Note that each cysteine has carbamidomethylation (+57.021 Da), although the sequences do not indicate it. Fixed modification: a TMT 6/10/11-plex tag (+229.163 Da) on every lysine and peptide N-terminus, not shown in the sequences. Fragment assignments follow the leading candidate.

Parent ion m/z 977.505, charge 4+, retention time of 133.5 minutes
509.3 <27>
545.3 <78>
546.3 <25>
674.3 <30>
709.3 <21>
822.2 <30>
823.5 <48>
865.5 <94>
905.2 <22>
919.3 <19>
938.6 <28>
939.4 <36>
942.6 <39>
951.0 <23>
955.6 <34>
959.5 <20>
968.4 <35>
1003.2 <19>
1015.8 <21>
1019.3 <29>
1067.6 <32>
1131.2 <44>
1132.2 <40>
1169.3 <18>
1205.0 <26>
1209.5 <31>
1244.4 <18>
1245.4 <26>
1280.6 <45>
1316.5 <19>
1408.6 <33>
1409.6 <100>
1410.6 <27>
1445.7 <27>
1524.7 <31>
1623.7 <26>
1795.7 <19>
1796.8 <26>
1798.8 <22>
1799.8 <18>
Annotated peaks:
- 823.5: b(14)²⁺
- 865.5: y(12)²⁺
- 939.4: y(13)²⁺
- 942.6: b(8)
- 1015.8: b(17)²⁺
- 1067.6: y(15)²⁺
- 1205.0: y(17)²⁺
Plausible peptides:
* QGGQGDGIQVNSQFQQEFPSLQAAGDQEKK (good, 90%)
Molecular formula: C160[13C]12H271N44[15N]3O56
Theoretical neutral mass: 3906.0116 Da
Backbone bonds with an ion: 6 of 29
From protein: Protein PRRC2C (PRRC2C, Q9Y520)
Protein positions: 126-155
Observed mass: 3905.991 Da
Order not fixed by the main ion series: Q1-I8, Q9-Q13, Q16-E17, P19-K30

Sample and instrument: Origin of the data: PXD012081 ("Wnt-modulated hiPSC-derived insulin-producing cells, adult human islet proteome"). Biological source: Homo sapiens. Recorded for this sample: run type: fraction series; material: hiPSC-derived pancreatic endocrine cells and adult pancreatic islets (mixed in TMT pool); extract: basic pH reversed-phase peptide fraction. Proteins were digested with trypsin. Acquisition details: instrument Orbitrap Fusion, fragmentation CID. The fragment scans are low resolution (about ±0.5 m/z).